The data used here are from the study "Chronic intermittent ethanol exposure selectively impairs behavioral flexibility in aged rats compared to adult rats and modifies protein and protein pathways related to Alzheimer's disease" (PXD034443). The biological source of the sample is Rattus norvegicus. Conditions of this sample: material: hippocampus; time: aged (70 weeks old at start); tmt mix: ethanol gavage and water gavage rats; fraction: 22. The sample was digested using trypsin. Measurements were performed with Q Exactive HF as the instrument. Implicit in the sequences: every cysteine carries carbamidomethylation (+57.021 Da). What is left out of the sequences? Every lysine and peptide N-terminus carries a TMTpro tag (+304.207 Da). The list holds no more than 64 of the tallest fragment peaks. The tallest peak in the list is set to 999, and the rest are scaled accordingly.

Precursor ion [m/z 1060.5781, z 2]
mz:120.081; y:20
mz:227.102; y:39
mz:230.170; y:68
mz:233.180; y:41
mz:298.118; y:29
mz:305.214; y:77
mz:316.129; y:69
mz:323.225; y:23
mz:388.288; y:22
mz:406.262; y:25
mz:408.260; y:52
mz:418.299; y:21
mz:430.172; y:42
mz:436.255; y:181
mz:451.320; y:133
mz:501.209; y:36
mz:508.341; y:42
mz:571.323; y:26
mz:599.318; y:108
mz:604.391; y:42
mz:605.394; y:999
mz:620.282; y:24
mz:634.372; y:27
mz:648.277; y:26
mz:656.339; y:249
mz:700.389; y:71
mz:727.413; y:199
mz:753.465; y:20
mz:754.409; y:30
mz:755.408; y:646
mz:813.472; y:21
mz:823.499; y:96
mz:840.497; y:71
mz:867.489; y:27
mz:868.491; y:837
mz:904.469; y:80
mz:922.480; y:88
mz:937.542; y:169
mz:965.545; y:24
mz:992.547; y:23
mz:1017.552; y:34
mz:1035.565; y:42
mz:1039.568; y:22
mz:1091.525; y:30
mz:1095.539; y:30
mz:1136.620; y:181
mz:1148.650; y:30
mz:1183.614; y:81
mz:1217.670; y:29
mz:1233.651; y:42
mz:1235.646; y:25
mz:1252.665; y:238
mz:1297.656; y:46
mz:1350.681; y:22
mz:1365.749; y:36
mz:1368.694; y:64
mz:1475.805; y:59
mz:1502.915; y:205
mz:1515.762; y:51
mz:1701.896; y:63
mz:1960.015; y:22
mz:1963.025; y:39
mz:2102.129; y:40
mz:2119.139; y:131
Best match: MYGVLPW[Dioxidation]NAFPGK [fairly confident]
Modified residues: dioxidation on W7; Molecular formula: C88[13C]14H152N18[15N]4O24S; Mass error: -0.2 ppm; Intensity explained: 73%; Bond coverage: 12 of 12; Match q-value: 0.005; Order taken from the database: none
Ions assigned:
120.081: immonium F
305.214: whole tag
316.129: int. PW[Dioxidation]
408.260: a1
430.172: int. PW[Dioxidation]N
436.255: b1
451.320: y1
501.209: int. PW[Dioxidation]NA
508.341: y2
571.323: a2
599.318: b2
605.394: y3
648.277: int. PW[Dioxidation]NAF
656.339: b3
727.413: a4
755.408: b4
823.499: y5
840.497: a5
868.491: b5
937.542: y6
965.545: b6
1183.614: b7
1235.646: y8-17
1252.665: y8
1297.656: b8
1350.681: b9-18
1365.749: y9
1368.694: b9
1515.762: b10